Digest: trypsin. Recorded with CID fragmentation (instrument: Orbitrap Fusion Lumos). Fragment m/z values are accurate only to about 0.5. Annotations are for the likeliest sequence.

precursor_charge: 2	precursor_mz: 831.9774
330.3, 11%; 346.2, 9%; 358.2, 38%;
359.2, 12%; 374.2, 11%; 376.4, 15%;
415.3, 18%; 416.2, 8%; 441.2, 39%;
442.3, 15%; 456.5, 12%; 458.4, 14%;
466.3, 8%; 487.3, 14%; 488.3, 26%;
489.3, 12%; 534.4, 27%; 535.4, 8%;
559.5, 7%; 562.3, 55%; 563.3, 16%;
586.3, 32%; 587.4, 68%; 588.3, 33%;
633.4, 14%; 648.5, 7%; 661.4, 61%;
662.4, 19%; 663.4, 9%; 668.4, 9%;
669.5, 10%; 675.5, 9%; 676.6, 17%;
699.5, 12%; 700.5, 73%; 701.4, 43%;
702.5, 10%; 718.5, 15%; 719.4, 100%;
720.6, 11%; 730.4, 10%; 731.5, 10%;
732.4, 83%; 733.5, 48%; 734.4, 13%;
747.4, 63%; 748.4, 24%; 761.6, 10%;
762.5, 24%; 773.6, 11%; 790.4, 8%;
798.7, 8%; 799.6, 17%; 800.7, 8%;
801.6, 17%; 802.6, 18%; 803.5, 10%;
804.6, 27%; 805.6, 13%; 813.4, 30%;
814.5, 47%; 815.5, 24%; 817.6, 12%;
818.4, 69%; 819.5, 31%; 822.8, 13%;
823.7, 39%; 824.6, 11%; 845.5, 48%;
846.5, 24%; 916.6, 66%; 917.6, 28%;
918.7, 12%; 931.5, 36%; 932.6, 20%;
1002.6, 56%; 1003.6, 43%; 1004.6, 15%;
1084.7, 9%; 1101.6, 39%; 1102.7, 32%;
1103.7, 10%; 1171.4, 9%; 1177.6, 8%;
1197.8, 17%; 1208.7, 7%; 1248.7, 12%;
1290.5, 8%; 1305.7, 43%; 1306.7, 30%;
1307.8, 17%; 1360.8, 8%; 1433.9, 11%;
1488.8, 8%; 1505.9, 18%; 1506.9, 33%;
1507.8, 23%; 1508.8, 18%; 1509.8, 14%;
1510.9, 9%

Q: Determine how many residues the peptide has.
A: Its length is 13 residues.

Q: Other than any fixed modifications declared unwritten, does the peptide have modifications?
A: Yes, as follows: a TMT 6/10/11-plex tag on the N-terminus.

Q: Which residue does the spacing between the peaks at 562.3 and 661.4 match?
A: The difference is 99.1, which corresponds to valine (V), residue mass 99.1.

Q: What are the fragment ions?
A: {"y3+": 466.3, "y6+": 747.4, "y6++": 374.2, "y7+": 818.4, "y8+": 931.5, "y9+": 1002.6, "y10+": 1101.6, "y11+": 1248.7, "y12+": 1305.7, "b1+": 358.2, "b2+": 415.3, "b3+": 562.3, "b4+": 661.4, "b5+": 732.4, "b6+": 845.5, "b7+": 916.6, "b9+": 1084.7, "b10+": 1197.8, "b11+": 1360.8, "b12+": 1488.8, "y6-NH3+": 730.4, "a1+": 330.3, "a3+": 534.4, "b1+ isotope": 359.2, "b3+ isotope": 563.3, "b4+ isotope": 662.4, "b5+ isotope": 733.5, "y6+ isotope": 748.4, "y7+ isotope": 819.5, "b6+ isotope": 846.5, "b7+ isotope": 917.6, "y8+ isotope": 932.6, "y9+ isotope": 1003.6, "y10+ isotope": 1102.7, "y12+ isotope": 1306.7}

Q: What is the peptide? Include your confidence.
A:
  (tmt)-QGFVAIAPAIYQR (secure)

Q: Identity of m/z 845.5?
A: The signal at m/z 845.5 corresponds to b6+, namely the first 6 residues (QGFVAI), charge 1+.

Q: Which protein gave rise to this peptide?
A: Carboxymethylenebutenolidase (Synpcc7942_0089, Q31S48), residues 58 to 70.